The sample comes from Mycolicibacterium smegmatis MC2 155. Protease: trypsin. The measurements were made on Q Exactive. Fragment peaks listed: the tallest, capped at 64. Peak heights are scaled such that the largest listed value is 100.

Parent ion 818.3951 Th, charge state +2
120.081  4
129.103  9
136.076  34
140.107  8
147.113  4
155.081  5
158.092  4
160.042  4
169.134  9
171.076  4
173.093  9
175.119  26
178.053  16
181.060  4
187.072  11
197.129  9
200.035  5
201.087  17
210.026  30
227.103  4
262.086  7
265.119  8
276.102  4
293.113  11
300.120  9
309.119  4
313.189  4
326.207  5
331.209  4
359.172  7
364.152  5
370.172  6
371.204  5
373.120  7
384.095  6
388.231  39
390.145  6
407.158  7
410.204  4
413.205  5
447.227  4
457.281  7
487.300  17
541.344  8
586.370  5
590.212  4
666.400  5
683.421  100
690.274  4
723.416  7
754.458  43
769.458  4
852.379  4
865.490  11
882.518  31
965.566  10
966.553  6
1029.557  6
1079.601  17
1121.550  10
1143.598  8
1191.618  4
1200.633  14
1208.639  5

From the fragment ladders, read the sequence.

Since the precursor at m/z 818.3951 has charge 2+, its neutral mass is 1634.776 Da.

Take water plus a proton (19.018) as the start and read the y series from the C-terminus:
y1 175.119: +156.101 = R
y 331.209: +156.090 = a gap that fits R, or G + V (order open)
y 388.231: +57.022 = G
y 487.300: +99.069 = V
y 586.370: +99.070 = V
y 683.421: +97.051 = P
y 754.458: +71.037 = A
y 882.518: +128.060 = Q
y 1029.557: +147.039 = M(+15.99)
y 1143.598: +114.041 = N
The gap from the last y ion to the whole peptide (MH+) is 492.18, which corresponds to a stretch that the mass alone does not identify

b series, read from the N-terminus, beginning at a proton (1.007):
b2 201.087: +200.080 = a gap that fits A + E, or C + P (order open)
b3 364.152: +163.065 = Y

Across the two ladders, b 364.152 to the complement of y 1143.598: 129.04 = E

What the steps support is [gap 200.080]YENM(+15.99)QAPVVG[gap 156.090]R; they leave the rest open.

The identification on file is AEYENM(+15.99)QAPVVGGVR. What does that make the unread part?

200.080: AE, 200.080 by calculation
156.090: GV, 156.090 by calculation
The whole peptide comes to 1634.772 Da, against 1634.776 measured.

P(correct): 99%
Peak assignments: 136.076 imm Y, 158.092 y1-NH3, 169.134 int. PV-CO, 173.093 a2, 175.119 y1, 197.129 int. PV, 201.087 b2, 262.086 int. NM(+15.99), 265.119 int. EY-CO, 276.102 int. M(+15.99)Q, 293.113 int. EY, 313.189 int. VVGG, 331.209 y3, 364.152 b3, 371.204 y4-NH3, 388.231 y4, 390.145 int. NM(+15.99)Q, 407.158 int. YEN, 487.300 y5, 586.370 y6, 590.212 b5-NH3, 666.400 y7-NH3, 683.421 y7, 690.274 b6-CH4SO, 754.458 y8, 865.490 y9-NH3, 882.518 y9, 1029.557 y10, 1079.601 y11-CH4SO, 1143.598 y11, 1208.639 y12-CH4SO